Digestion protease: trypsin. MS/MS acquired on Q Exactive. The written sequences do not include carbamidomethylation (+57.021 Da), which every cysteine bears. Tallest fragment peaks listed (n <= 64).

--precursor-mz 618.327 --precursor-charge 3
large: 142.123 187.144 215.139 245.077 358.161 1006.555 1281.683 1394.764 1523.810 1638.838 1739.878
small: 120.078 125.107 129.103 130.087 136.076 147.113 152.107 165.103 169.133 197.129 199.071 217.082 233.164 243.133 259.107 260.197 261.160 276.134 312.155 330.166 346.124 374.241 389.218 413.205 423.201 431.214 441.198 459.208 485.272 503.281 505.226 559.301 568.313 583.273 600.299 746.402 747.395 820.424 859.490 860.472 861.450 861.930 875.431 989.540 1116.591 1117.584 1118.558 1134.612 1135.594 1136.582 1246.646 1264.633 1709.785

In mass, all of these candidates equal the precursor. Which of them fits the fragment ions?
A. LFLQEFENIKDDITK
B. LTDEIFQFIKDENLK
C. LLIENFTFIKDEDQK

Choose B, LTDEIFQFIKDENLK. Matching b and y ions: 4 for A, 16 for B and 3 for C.

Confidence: 99%
Peak labels:
1281.683 y10
1638.838 y13
1739.878 y14
187.144 a2
245.077 int(DE)
1006.555 y8
1394.764 y11
215.139 b2
1523.810 y12
358.161 int(DEI)
346.124 int(TDE)
746.402 y6
859.490 y7
217.082 int(TD)
1134.612 y9
503.281 y4
120.078 F immonium
276.134 int(FQ)
129.103 y1-H2O
147.113 y1
1117.584 y9-NH3
1116.591 y9-H2O
459.208 b4
260.197 y2
600.299 y5-H2O
374.241 y3
330.166 b3
233.164 int(IF-CO)
130.087 y1-NH3
312.155 b3-H2O
197.129 b2-H2O
559.301 y9-NH3^2
199.071 int(TD-H2O)
423.201 int(FQF)
861.450 y14-H2O^2
389.218 int(IFQ)
431.214 a4
243.133 int(EI)
505.226 int(DEIF)
441.198 b4-H2O
485.272 y4-H2O
861.930 y14-NH3^2
989.540 y8-NH3
261.160 int(IF)